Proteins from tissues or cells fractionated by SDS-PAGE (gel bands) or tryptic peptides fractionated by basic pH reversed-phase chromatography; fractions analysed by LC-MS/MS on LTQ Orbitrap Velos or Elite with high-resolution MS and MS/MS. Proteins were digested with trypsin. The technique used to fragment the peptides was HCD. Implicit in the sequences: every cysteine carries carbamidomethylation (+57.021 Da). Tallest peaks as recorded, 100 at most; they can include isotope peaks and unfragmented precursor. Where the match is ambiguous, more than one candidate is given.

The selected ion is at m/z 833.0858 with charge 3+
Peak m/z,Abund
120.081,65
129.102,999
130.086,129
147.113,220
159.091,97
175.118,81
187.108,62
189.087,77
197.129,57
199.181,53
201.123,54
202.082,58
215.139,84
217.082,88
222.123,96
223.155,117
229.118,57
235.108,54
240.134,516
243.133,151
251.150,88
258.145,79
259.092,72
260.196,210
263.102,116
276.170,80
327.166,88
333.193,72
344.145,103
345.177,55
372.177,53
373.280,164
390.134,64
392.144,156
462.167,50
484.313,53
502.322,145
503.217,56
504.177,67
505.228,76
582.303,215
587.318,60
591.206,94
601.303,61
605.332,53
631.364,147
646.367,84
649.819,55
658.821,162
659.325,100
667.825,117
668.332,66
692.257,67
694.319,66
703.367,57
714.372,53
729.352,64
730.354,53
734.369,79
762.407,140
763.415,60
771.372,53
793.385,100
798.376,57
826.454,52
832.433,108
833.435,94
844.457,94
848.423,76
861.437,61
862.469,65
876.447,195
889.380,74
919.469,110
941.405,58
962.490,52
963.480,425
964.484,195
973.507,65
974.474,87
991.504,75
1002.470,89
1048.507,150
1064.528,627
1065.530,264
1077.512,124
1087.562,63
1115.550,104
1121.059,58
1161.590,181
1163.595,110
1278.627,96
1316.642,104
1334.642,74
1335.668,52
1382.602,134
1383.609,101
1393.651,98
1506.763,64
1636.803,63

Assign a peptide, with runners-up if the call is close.
EKSEFKLELDDVTSNMEQ[+0.9840]IIK
Estimated confidence: 99%

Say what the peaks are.
y1 +K = 147.113, y2 +I = 260.196, y3 +I = 373.280, y4 +Q[+0.9840] = 502.322, y5 +E = 631.364, y6 +M = 762.407, y7 +N = 876.447, y8 +S = 963.480, y9 +T = 1064.528, y10 +V = 1163.595, y10(2+) = 582.303, y11 +D = 1278.627, y12 +D = 1393.651, b2 +EK = 258.145, b3 +S = 345.177, b7 = 862.469, b8 +E = 991.504, b11 +LDD = 1334.642, b11(2+) = 667.825, y1-H2O = 129.102, y1-NH3 = 130.086, y4-H2O = 484.313, b2-H2O = 240.134, b3-H2O = 327.166, b7-H2O = 844.457, b8-H2O = 973.507, b8-NH3 = 974.474, b9-NH3 = 1087.562, b10-H2O(2+) = 601.303, b11-H2O = 1316.642, b11-H2O(2+) = 658.821, internal-TS = 189.087, internal-VT = 201.123, internal-SN = 202.082, internal-LE-CO = 215.139, internal-SE = 217.082, internal-LD = 229.118, internal-LE = 243.133, internal-EQ[+0.9840] = 259.092, internal-FK = 276.170, internal-LDD = 344.145, internal-EQ[+0.9840]I = 372.177, internal-MEQ[+0.9840] = 390.134, internal-SNME = 462.167, internal-MEQ[+0.9840]I = 503.217, internal-NMEQ[+0.9840] = 504.177, immonium F = 120.081, b11-H2O(2+) M+1 = 659.325, b11(2+) M+1 = 668.332, y6 M+1 = 763.415, y8 M+1 = 964.484, y9 M+1 = 1065.530

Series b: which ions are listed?
b2, b3, b7, b8 and b11.

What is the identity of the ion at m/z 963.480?
Peak m/z 963.480 -> y8: the last 8 residues (SNMEQIIK), charge 1+.

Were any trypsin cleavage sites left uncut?
The count is 2, after K2 and K6.

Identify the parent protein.
Myosin-6 (MYH6, P13533), residues 1222 to 1242; it is shared, with other genes numbering 1.